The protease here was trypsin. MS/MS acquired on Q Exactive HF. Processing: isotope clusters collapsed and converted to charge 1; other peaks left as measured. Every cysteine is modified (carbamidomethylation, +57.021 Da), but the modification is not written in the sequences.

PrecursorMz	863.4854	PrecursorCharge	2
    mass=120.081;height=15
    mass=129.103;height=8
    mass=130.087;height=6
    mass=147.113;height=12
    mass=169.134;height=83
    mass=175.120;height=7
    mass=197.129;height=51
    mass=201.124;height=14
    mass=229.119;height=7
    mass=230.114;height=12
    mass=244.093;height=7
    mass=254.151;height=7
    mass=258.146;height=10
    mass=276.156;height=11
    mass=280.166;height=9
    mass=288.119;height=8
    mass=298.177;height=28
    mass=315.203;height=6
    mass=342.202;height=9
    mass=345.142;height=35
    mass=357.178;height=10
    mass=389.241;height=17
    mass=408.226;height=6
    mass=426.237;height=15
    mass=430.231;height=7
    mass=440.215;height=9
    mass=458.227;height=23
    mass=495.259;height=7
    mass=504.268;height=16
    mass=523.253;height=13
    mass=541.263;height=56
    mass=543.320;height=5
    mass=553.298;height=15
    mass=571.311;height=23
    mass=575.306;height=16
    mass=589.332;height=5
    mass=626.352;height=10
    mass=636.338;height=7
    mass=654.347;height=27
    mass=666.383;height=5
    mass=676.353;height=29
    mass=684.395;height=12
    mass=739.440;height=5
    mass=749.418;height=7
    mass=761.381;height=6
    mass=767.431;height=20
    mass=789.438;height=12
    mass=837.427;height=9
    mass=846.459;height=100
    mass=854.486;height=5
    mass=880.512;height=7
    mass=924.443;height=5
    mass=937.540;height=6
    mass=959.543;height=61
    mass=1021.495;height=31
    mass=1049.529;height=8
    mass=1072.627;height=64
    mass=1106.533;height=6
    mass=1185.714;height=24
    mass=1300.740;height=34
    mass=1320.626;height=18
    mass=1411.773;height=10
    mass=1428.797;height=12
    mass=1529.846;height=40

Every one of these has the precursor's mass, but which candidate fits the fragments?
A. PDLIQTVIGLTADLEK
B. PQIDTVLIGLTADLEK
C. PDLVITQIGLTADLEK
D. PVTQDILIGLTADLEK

Answer: D
b and y ion matches: 12 for A, 14 for B, 12 for C and 22 for D.

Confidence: firm, 99%
Fragment annotation:
129.10 → y1-H2O
130.09 → y1-NH3
147.11 → y1
169.13 → a2
197.13 → b2
201.12 → internal VT
229.12 → internal DI
230.11 → internal TQ
244.09 → internal QD
258.15 → y2-H2O
276.16 → y2
280.17 → b3-H2O
288.12 → internal TAD
298.18 → b3
342.20 → internal DIL
345.14 → internal TQD
357.18 → internal QDI
389.24 → y3
408.23 → b4-H2O
426.24 → b4
458.23 → internal TQDI
504.27 → y4
523.25 → b5-H2O
541.26 → b5
575.31 → y5
626.35 → a6
636.34 → b6-H2O
654.35 → b6
676.35 → y6
739.44 → a7
749.42 → b7-H2O
767.43 → b7
789.44 → y7
846.46 → y8
854.49 → p-H2O++
880.51 → b8
937.54 → b9
959.54 → y9
1072.63 → y10
1185.71 → y11
1300.74 → y12
1411.77 → y13-NH3
1428.80 → y13
1529.85 → y14